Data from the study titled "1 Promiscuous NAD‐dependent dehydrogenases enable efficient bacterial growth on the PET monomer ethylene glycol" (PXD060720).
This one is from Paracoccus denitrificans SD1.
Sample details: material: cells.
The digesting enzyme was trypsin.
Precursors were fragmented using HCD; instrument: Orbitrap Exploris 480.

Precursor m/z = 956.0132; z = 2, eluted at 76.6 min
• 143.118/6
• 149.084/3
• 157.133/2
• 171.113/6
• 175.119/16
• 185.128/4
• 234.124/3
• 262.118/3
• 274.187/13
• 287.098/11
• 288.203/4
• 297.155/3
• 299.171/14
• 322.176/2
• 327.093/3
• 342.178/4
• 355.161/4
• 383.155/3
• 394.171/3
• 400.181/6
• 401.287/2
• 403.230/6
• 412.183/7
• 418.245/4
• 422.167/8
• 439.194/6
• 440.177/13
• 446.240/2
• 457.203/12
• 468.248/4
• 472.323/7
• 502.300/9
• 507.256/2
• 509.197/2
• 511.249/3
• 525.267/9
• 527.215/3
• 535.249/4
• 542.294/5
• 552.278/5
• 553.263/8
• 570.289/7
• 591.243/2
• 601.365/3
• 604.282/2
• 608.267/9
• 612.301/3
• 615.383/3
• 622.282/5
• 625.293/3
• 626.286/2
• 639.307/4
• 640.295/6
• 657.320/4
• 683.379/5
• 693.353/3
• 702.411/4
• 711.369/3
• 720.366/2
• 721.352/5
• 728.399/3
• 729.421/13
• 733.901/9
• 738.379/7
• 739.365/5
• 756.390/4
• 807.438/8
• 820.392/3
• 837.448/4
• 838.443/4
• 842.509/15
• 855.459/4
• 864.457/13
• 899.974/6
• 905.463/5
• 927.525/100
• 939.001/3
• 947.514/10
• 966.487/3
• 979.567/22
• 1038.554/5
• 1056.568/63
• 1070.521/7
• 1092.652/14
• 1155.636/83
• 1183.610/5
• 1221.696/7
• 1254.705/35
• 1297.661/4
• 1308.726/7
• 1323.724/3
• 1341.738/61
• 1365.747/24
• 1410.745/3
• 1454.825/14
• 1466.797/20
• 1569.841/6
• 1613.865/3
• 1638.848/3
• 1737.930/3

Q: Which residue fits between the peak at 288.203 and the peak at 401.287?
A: The step is 113.084; leucine or isoleucine (L/I) has residue mass 113.084 and matches it.

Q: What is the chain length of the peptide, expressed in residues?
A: Length: 18 residues.

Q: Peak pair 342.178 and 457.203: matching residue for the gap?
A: For a gap of 115.025, the match is aspartate (D), with residue mass 115.027.

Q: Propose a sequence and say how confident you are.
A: GLGNDLSVVEPQTEALIR
Reliability: firm

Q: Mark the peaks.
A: [(143.118, "a2"), (171.113, "b2"), (175.119, "y1"), (287.098, "int. GND"), (288.203, "y2"), (342.178, "b4"), (355.161, "int. EPQ"), (400.181, "int. LGND"), (401.287, "y3"), (439.194, "b5-H2O"), (440.177, "b5-NH3"), (457.203, "b5"), (472.323, "y4"), (542.294, "a6"), (552.278, "b6-H2O"), (553.263, "b6-NH3"), (570.289, "b6"), (601.365, "y5"), (639.307, "b7-H2O"), (640.295, "b7-NH3"), (657.320, "b7"), (702.411, "y6"), (728.399, "a8"), (738.379, "b8-H2O"), (739.365, "b8-NH3"), (756.390, "b8"), (837.448, "b9-H2O"), (855.459, "b9"), (927.525, "y8"), (966.487, "b10-H2O"), (1038.554, "y9-H2O"), (1056.568, "y9"), (1155.636, "y10"), (1254.705, "y11"), (1323.724, "y12-H2O"), (1341.738, "y12"), (1454.825, "y13"), (1569.841, "y14")]
Apparently also in the isolation window: LANFTGSELHLNIVEVR, charge 2, m/z 956.52; its peaks: b2 185.128, y2 274.187, b3 299.171, y3 403.230, b4 446.240, y4 502.300, y5 615.383, y6 729.421, y7 842.509, y8 979.567, b10 1070.521, y9 1092.652, b11 1183.610, y10 1221.696, b12 1297.661, y11 1308.726, y12 1365.747, b13 1410.745, y13 1466.797, y14 1613.865, b15 1638.848